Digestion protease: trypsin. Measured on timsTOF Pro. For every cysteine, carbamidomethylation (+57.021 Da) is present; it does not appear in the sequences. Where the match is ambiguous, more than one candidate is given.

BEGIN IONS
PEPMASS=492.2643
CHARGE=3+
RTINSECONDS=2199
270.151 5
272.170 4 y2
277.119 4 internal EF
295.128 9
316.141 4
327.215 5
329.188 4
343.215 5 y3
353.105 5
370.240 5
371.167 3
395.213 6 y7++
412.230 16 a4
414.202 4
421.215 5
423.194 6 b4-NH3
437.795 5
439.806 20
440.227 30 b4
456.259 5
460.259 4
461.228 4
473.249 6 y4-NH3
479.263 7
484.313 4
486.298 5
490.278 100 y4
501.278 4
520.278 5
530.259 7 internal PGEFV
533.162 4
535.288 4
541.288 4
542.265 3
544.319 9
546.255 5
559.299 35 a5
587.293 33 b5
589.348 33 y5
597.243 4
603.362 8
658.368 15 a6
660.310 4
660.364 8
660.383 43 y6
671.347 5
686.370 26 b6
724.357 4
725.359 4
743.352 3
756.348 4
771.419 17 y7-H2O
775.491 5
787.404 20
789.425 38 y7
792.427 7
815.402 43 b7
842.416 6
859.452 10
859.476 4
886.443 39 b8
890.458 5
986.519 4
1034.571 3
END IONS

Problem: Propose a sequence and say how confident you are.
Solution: RPGEFVEAVFAPR
Confidence in the match: 99%